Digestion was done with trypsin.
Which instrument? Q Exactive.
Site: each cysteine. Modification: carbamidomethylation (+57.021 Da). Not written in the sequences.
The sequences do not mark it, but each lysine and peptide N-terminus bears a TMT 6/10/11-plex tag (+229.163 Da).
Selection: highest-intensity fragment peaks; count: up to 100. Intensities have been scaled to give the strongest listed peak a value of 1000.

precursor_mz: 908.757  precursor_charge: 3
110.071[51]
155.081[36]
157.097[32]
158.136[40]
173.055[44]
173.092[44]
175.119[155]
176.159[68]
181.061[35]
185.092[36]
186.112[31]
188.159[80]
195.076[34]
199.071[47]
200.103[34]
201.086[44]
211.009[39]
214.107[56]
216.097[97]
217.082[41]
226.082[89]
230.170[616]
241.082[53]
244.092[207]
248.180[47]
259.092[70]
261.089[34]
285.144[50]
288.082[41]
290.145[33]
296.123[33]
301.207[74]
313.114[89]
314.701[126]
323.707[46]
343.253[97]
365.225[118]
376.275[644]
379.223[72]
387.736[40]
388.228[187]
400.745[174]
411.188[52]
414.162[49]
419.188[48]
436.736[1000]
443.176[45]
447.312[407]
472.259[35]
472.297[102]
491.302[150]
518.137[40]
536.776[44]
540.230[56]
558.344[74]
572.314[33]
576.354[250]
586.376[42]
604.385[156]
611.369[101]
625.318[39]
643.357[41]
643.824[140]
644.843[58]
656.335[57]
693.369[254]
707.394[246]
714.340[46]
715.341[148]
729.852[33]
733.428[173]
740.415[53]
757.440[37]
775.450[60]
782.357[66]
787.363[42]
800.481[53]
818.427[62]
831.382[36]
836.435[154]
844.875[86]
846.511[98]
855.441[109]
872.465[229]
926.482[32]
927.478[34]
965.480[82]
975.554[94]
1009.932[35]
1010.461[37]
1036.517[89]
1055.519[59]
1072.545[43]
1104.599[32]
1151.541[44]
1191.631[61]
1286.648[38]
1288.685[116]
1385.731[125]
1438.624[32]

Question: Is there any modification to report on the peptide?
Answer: Yes, this peptide has deamidation on N5.

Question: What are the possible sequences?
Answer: LEREN[+0.9840]AEVDGDDDAEEMEAK
Conf.: 99%

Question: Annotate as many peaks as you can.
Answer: b5++ at 436.736, y1 at 376.275, whole tag at 230.170, y2 at 447.312, y3 at 576.354, y4 at 707.394, b5 at 872.465, y5 at 836.435, b9++ at 643.824, b3++ at 314.701, b5-NH3 at 855.441, b2 at 472.297, b3-NH3 at 611.369, b1 at 343.253, y7 at 1036.517, b13++ at 844.875, y6 at 965.480, y3-H2O at 558.344, b4++ at 379.223, int(EE) at 259.092, y5-H2O at 818.427, b7-NH3 at 1055.519, int(EE-H2O) at 241.082, b4-NH3 at 740.415, int(AE-CO) at 173.092, int(DG) at 173.055, y8 at 1151.541, int(AE) at 201.086, b7++ at 536.776, b7 at 1072.545, b12++ at 787.363, int(DGD) at 288.082, b9 at 1286.648, b4 at 757.440, b6++ at 472.259, b6-NH3 iso1 at 927.478, int(EM) at 261.089, b11++ at 729.852, y11 at 1438.624, b6-NH3 at 926.482

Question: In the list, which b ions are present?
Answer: b1, b2, b3, b4, b5, b6, b7, b9, b11, b12 and b13.

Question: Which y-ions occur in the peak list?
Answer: y1, y2, y3, y4, y5, y6, y7, y8 and y11.

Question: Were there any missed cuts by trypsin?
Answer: 1, C-terminal to R3.

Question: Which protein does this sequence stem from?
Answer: Eukaryotic translation initiation factor 2 subunit 1 (EIF2S1, P05198), residues 293 to 312.